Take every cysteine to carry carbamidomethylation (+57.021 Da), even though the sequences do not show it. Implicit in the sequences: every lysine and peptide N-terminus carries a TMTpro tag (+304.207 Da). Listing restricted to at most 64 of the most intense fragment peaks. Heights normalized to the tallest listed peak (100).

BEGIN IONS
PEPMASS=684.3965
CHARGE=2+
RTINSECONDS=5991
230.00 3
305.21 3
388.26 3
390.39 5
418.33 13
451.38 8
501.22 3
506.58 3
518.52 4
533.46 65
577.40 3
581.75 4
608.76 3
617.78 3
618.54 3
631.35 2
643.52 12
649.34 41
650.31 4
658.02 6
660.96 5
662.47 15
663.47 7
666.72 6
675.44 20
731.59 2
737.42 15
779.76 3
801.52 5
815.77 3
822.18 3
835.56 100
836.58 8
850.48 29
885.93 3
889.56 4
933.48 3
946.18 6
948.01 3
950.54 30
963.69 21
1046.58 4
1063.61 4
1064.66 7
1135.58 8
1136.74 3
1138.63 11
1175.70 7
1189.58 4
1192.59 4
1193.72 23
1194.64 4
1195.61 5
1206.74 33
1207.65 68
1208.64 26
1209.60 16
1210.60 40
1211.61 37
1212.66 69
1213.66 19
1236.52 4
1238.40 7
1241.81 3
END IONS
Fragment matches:
y3-NH3	388.26
a1	390.39
b1	418.33
y4-NH3	501.22
b2	533.46
y5	631.35
prec-H2O++	675.44
b4	737.42
y7	835.56
y7 isotope	836.58
b5	850.48
y8-NH3	933.48
y8	950.54
b6	963.69
b7-H2O	1046.58
b7	1064.66
b8-H2O	1175.70
b8	1193.72
b8 isotope	1194.64
Potential peptides:
#1 LDGFILTER (0.99)
PTMs: only the fixed ones
Monoisotopic mass: 1366.7781 Da
Precursor mass error: +0.2 ppm
Explained intensity: 41%
Bond coverage: 7 of 8
Protein match: Serine/threonine-protein kinase ULK3 (Ulk3, Q3U3Q1)
Residues: 11-19
Stretches of unproven order: G3-F4

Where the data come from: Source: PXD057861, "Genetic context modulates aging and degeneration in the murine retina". The sample was prepared from Mus musculus. Recorded for this sample: material: retina; mixed conditions: nine mouse strains at 4, 12 and 18 months, both sexes, plus pooled carrier channel. Cleaved with trypsin. The spectra come from Orbitrap Eclipse, and fragmentation was by CID. Expect fragment mass errors of up to 0.5 m/z.